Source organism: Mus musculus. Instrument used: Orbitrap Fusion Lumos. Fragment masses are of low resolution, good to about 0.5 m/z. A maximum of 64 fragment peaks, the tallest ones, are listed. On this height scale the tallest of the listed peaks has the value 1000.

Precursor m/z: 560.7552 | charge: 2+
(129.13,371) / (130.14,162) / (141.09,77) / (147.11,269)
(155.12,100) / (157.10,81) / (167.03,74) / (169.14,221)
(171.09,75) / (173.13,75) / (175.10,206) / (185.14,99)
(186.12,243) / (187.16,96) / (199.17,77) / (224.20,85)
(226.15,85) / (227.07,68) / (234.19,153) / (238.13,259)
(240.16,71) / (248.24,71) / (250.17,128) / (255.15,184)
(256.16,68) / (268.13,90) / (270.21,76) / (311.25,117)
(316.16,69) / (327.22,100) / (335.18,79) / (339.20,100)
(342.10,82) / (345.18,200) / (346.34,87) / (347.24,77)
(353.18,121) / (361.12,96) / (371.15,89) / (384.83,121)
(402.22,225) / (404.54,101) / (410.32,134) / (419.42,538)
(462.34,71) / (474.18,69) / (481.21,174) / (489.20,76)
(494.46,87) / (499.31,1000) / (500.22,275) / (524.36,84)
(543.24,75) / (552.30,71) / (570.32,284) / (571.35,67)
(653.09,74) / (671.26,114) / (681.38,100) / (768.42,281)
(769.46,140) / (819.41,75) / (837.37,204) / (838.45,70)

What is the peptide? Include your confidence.
1. GQS[Phospho]PTAPGPTK 0.99

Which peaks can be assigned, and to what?
m/z 147.11: y1
m/z 248.24: y2
m/z 345.18: y3
m/z 402.22: y4
m/z 499.31: y5
m/z 250.17: y5²⁺
m/z 570.32: y6
m/z 671.26: y7
m/z 768.42: y8
m/z 384.83: y8²⁺
m/z 186.12: b2
m/z 353.18: b3
m/z 129.13: y1-H2O
m/z 837.37: y9-H3PO4
m/z 419.42: y9-H3PO4²⁺
m/z 169.14: b2-NH3
m/z 255.15: b3-H3PO4
m/z 335.18: b3-H2O
m/z 327.22: y3-H2O or y7-H2O²⁺
m/z 500.22: y5 iso1
m/z 571.35: y6 iso1
m/z 769.46: y8 iso1
m/z 838.45: y9-H3PO4 iso1

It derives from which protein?
Microtubule-associated protein 6 (Map6, Q7TSJ2), residues 630 to 640.

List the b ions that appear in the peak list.
b2 and b3.

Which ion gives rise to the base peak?
mz=499.31; ion=y5; description=the last 5 residues (PGPTK), charge 1+

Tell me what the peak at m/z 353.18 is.
The peak at m/z 353.18 comes from b3, that is, the first 3 residues (GQS), charge 1+.